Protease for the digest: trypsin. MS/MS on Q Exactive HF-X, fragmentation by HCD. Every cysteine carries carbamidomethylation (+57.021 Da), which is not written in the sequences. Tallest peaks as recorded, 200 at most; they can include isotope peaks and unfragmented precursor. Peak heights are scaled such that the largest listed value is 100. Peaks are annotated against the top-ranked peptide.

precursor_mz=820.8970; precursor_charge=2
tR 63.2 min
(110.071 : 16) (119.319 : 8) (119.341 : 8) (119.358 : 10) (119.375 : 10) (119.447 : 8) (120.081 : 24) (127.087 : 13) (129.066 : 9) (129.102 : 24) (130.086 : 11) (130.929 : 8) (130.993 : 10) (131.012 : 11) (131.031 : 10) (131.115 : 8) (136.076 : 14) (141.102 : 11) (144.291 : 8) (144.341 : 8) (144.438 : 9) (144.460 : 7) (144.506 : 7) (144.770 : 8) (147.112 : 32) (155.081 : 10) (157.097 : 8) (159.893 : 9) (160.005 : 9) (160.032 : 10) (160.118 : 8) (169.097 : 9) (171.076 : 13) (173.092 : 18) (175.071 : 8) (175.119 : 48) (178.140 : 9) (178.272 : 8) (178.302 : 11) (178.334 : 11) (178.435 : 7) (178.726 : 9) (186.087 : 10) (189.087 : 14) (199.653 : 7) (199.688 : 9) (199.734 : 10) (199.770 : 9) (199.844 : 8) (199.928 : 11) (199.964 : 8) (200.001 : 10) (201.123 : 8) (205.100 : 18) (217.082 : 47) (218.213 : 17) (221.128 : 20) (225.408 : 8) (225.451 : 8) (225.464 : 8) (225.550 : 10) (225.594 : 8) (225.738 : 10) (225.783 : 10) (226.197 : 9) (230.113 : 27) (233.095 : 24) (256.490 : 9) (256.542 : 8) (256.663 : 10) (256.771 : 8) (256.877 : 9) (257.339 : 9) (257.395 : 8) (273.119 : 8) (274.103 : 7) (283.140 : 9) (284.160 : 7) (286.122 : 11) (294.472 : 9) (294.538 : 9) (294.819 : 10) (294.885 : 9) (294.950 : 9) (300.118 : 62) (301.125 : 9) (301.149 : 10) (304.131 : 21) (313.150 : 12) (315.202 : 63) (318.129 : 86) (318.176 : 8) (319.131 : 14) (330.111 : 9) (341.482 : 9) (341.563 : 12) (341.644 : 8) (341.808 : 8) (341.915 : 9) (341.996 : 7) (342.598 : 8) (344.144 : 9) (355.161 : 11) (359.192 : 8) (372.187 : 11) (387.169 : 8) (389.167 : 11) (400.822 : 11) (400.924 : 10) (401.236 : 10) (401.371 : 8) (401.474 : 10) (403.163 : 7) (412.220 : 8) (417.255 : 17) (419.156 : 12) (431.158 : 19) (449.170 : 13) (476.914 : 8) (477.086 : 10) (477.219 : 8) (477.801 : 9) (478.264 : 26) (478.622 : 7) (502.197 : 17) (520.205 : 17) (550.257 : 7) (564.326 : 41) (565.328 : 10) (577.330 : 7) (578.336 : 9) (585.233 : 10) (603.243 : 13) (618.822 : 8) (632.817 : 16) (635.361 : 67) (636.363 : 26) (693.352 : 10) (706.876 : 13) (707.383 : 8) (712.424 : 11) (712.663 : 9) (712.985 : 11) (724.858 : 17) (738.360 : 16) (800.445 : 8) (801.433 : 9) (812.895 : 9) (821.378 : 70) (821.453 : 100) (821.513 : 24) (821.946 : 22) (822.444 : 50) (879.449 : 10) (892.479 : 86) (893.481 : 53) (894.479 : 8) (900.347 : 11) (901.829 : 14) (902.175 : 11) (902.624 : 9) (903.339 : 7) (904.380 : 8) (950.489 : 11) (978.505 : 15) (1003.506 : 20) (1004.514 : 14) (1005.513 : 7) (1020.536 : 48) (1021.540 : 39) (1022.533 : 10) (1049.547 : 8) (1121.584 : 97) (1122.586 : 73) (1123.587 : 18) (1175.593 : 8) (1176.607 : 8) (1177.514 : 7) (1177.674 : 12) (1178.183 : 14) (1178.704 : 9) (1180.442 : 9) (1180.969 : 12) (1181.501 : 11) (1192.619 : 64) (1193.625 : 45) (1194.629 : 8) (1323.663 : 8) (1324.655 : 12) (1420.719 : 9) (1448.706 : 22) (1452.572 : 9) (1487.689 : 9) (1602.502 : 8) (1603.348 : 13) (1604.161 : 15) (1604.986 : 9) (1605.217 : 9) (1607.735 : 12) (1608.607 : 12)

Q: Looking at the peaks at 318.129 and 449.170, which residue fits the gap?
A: The two peaks differ by 131.041; this matches methionine (M), residue mass 131.040.

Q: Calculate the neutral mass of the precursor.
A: Multiplying (m/z − 1.00728) by 2 gives a neutral mass of 1639.779 Da.

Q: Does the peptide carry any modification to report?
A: Yes. Modification list: a diglycine remnant of ubiquitin on K12.

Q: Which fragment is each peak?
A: y1 = 175.12, y2 = 417.26, y3 = 564.33, y4 = 635.36, y6 = 892.48, y7 = 1020.54, y8 = 1121.58, y9 = 1192.62, y10 = 1323.66, b2 = 217.08, b3 = 318.13, b4 = 449.17, b5 = 520.21, y7-17 = 1003.51, y9-17 = 1175.59, b3-18 = 300.12, b4-18 = 431.16, b5-18 = 502.20, b6-18 = 603.24, a2 = 189.09, int AT-18 = 155.08, int AT = 173.09, int TM-28 = 205.10, int TQ = 230.11, int TM = 233.10, int ATQ-18 = 283.14, int TMA-18 = 286.12, int ATQ = 301.15, int TMA = 304.13, int ATQA = 372.19, int DTMA = 419.16, F immonium = 120.08, b3-18 isotope = 301.13, b3 isotope = 319.13, y3 isotope = 565.33, y4 isotope = 636.36, y6 isotope = 893.48, y6 2nd isotope = 894.48, y7-17 isotope = 1004.51, y7-17 2nd isotope = 1005.51, y7 isotope = 1021.54, y8 isotope = 1122.59, y8 2nd isotope = 1123.59, y9 isotope = 1193.63, y9 2nd isotope = 1194.63

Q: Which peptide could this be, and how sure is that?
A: TDTMATQAWAFK[GG]R
Estimated probability: 0.99

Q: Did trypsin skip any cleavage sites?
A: Missed sites: 0.

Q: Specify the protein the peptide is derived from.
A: Synaptobrevin homolog YKT6 (A0A0F7SUB4), residues 161 to 173.

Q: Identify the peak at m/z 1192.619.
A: m/z 1192.619 is y9: the last 9 residues (ATQAWAFKR), charge 1+.

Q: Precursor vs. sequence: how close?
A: The calculated value is m/z 820.8961, and the resulting error is +1.1 ppm.